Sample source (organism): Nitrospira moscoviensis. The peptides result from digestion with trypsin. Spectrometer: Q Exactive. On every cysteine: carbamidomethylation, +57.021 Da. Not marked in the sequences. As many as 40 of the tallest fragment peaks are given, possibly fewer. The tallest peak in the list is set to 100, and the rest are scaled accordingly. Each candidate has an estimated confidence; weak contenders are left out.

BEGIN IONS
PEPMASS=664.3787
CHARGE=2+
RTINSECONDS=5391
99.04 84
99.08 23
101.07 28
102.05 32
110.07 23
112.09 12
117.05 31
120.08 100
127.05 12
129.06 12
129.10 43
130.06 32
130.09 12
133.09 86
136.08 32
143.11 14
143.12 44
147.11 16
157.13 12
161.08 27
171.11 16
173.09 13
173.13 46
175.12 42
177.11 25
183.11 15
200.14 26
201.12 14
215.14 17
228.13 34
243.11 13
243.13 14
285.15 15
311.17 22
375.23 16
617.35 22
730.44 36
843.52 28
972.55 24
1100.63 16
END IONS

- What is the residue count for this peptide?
  Length: 12 residues.

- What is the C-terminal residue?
  Arginine (R).

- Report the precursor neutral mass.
  Multiplying (m/z − 1.00728) by 2 gives a neutral mass of 1326.743 Da.

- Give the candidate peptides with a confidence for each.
  #1 LNGAEILLESLR, 99%

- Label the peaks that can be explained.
  175.12 = y1, 730.44 = y6, 228.13 = b2, 102.05 = Imm-E, 843.52 = y7, 200.14 = a2, 617.35 = y5, 1100.63 = y10, 375.23 = y3, 285.15 = b3, 243.11 = internal NGA, 112.09 = Imm-R-NH3

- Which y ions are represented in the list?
  y1, y3, y5, y6, y7 and y10.